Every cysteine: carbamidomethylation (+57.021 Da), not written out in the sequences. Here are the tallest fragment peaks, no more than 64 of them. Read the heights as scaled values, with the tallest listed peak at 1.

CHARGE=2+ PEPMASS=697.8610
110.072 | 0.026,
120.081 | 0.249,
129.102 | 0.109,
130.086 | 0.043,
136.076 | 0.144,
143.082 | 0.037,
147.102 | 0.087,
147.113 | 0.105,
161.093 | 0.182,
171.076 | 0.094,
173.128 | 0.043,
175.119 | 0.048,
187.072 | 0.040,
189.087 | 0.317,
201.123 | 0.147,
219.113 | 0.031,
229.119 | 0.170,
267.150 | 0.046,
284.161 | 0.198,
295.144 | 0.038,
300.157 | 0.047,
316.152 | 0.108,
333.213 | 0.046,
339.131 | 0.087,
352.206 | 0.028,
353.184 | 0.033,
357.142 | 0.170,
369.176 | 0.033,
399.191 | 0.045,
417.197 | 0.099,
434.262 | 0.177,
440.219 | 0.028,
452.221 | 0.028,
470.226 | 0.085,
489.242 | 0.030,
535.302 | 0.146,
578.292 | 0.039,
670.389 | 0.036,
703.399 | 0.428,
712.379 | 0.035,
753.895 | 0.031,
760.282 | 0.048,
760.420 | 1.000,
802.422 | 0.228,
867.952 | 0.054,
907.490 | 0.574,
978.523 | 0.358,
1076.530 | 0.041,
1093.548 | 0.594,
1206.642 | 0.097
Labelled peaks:
760.420	y(8)
1093.548	y(11)
907.490	y(9)
703.399	y(7)
978.523	y(10)
189.087	b(2)
120.081	imm(F)
284.161	b(3)-H2O
161.093	a(2)
434.262	y(4)
229.119	int. ID
201.123	int. SI
535.302	y(5)
129.102	y(1)-H2O
316.152	int. SID
147.113	y(1)
417.197	b(4)
1206.642	y(12)
171.076	b(2)-H2O
470.226	b(5)-H2O
300.157	int. IDA
333.213	y(3)
399.191	b(4)-H2O
130.086	y(1)-NH3
173.128	int. SI-CO
1076.530	y(11)-NH3
187.072	int. DA
219.113	int. AF
352.206	y(7)^2+
Top hit: TSIDAFGPATTSVK (99%)
Modified residues: none
Calculated mass: 1393.7089 Da
Error: -1.0 ppm
Intensity explained: 81%
Backbone bonds with an ion: 10 of 13
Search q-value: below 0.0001
Protein match: AIG1-type G domain-containing protein (A0A3Q7J1E9)
Observed mass: 1393.707 Da
Residues the ladder does not order: T1-S2, P8-A9, S12-V13

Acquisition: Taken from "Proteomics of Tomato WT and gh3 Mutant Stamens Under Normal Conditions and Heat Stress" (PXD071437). The material is from Solanum lycopersicum. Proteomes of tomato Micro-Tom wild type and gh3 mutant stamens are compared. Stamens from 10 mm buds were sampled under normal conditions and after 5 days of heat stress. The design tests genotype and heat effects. Sample conditions: strain: Micro-Tom; material: stamens from 10 mm floral buds. Digest: trypsin. Spectrometer: Q Exactive.